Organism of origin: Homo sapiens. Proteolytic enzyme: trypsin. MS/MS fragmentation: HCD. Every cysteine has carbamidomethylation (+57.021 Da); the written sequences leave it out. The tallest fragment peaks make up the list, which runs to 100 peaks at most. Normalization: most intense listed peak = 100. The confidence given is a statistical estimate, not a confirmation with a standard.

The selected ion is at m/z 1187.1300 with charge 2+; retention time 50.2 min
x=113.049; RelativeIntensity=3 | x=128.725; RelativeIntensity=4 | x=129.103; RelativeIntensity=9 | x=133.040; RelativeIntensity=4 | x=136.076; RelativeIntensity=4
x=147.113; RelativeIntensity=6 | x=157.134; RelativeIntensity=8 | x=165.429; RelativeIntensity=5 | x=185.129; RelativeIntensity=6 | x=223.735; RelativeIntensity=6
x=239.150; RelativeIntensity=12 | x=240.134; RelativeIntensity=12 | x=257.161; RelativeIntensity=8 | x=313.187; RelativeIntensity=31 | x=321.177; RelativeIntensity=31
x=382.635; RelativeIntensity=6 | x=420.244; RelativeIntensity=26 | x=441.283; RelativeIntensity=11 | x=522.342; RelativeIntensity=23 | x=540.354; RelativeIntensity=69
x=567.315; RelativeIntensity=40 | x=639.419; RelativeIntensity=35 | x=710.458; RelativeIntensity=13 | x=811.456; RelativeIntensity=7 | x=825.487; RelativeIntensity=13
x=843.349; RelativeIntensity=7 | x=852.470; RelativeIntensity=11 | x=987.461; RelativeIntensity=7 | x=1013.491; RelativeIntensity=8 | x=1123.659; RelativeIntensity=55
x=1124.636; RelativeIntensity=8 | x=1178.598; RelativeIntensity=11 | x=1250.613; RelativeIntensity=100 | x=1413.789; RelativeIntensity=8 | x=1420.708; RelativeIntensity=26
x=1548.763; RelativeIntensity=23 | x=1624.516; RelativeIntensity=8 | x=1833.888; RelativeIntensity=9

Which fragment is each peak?
y11+ = 1250.613; b5+ = 540.354; b12+ = 1123.659; y5+ = 567.315; b6+ = 639.419; b3+ = 313.187; y3+ = 321.177; y4+ = 420.244; y13+ = 1420.708; b5-H2O+ = 522.342; y15+ = 1548.763; b8+ = 825.487; b7+ = 710.458; b4+ = 441.283; y7+ = 852.470; prec-NH3++ = 1178.598; y18+ = 1833.888; y1-H2O+ = 129.103; int QK = 257.161; a2+ = 157.134; b2+ = 185.129; y1+ = 147.113

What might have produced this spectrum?
AIQKVVADGAGLPGEDWVFVSSK, probability 99%

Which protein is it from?
GDP-L-fucose synthase (GFUS, Q13630), residues 22 to 44.

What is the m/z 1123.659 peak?
It is b12+ at m/z 1123.659: the first 12 residues (AIQKVVADGAGL), charge 1+.

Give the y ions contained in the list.
y1, y3, y4, y5, y7, y11, y13, y15 and y18.

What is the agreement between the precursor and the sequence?
Theory gives m/z 1187.1261; the error is then +3.3 ppm.